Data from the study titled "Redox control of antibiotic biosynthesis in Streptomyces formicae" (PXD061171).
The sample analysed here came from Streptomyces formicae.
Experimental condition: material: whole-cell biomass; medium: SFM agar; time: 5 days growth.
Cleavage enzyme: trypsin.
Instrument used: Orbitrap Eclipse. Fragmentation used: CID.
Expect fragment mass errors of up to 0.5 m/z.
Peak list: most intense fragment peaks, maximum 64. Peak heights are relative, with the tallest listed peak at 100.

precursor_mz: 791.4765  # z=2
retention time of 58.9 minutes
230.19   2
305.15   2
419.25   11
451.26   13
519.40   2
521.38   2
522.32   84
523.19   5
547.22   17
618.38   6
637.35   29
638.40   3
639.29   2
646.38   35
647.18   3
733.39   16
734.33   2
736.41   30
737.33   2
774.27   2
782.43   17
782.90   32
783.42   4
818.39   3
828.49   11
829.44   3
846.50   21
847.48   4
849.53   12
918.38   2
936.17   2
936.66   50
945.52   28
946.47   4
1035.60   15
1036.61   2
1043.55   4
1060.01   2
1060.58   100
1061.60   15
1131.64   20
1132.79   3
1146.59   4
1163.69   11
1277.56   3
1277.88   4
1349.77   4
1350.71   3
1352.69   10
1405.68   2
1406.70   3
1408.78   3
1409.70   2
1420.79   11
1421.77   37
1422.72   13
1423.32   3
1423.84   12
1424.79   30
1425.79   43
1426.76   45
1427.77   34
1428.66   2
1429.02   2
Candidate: [TMTpro]-NQVSIVDAK[TMTpro], 99%
Calculated mass: 1580.9383 Da
Bonds covered: 8 of 8
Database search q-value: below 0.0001
Protein match: Putative lipoprotein (KY5_5078, A0A291QF03)
Species: Streptomyces formicae
Explained peaks: 419.25 is b1 | 451.26 is y1 | 519.40 is a2 | 522.32 is y2 | 523.19 is y2 13C | 547.22 is b2 | 618.38 is a3 | 637.35 is y3 | 638.40 is y3 13C | 646.38 is b3 | 647.18 is b3 13C | 733.39 is b4 | 734.33 is b4 13C | 736.41 is y4 | 737.33 is y4 13C | 782.90 is precursor-H2O²⁺ | 818.39 is a5 | 828.49 is b5-H2O | 846.50 is b5 | 847.48 is b5 13C | 849.53 is y5 | 936.66 is y6 | 945.52 is b6 | 946.47 is b6 13C | 1035.60 is y7 | 1036.61 is y7 13C | 1043.55 is b7-NH3 | 1060.58 is b7 | 1061.60 is b7 13C | 1131.64 is b8 | 1132.79 is b8 13C | 1146.59 is y8-NH3 | 1163.69 is y8